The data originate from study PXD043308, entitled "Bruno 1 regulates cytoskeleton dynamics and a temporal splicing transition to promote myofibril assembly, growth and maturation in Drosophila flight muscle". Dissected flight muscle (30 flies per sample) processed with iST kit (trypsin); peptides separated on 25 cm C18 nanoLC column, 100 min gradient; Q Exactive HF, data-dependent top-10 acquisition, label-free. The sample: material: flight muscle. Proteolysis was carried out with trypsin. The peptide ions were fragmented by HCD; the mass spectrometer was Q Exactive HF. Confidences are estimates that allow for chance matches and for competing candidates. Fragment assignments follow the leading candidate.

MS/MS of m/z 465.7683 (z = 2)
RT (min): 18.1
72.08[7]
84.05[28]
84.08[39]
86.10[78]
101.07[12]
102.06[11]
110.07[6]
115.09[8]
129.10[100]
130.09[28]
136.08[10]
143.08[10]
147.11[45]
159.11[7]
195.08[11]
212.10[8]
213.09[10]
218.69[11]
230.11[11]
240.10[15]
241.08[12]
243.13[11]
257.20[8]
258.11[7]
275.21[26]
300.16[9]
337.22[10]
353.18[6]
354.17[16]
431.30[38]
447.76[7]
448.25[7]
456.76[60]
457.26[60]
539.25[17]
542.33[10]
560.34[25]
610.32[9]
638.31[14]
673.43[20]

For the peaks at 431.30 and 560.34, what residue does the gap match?
Measured gap 129.04 versus residue mass 129.04: a match to glutamate (E).

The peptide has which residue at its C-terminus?
Lysine (K)

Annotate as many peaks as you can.
mz,ion
147.11,y1 +K
275.21,y2 +K
431.30,y4 +GV
560.34,y5 +E
673.43,y6 +L
337.22,y6 2+
258.11,b2 +QE
129.10,y1-H2O
130.09,y1-NH3
257.20,y2-H2O
542.33,y5-H2O
240.10,b2-H2O
241.08,b2-NH3
353.18,b3-H2O
354.17,b3-NH3
539.25,b5-H2O
638.31,b6-H2O
101.07,a1
230.11,a2
456.76,prec-H2O 2+
457.26,prec-NH3 2+
243.13,int EL
300.16,int LEG
72.08,imm V
84.05,imm E-H2O
84.08,imm K-NH3
86.10,imm L/I
102.06,imm E

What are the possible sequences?
QELEGVKK - 99%

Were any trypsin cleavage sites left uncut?
Yes; the enzyme missed 1, after K7.

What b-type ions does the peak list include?
b2.

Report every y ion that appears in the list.
y1, y2, y4, y5 and y6.

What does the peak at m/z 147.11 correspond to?
m/z 147.11: y1, the last residue (K), charge 1+.